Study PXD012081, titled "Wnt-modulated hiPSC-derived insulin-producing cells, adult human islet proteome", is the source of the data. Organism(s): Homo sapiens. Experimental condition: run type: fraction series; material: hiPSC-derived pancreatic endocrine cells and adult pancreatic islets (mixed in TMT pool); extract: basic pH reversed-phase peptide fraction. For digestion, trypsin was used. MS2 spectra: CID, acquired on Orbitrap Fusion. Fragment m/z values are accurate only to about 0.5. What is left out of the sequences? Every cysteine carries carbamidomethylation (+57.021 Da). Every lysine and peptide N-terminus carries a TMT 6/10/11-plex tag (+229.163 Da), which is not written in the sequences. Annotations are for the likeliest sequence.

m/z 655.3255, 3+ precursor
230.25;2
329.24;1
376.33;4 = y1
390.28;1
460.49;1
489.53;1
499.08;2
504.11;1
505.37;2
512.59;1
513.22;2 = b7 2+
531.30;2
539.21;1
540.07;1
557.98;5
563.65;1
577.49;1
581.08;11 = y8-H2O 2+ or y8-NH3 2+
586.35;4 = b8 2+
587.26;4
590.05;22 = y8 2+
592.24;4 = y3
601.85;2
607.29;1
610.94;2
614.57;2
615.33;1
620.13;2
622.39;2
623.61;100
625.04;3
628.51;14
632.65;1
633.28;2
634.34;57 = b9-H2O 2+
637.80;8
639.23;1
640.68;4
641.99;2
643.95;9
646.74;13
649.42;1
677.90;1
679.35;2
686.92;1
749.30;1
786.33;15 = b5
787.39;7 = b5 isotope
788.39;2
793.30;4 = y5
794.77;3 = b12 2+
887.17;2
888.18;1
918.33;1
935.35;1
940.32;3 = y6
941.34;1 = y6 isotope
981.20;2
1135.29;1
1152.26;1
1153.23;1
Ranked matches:
* CPLADTHM[Oxidation]NSSEK: 99%
Mods: oxidation on M8
Molecular formula: C75[13C]8H136N20[15N]2O28S2
Theoretical neutral mass: 1962.9545 Da
Matched intensity: 39%
Cleavages seen: 5 of 12
From protein: Leucine-rich repeat-containing protein 42 (LRRC42, Q9Y546)
Position in protein: 350-362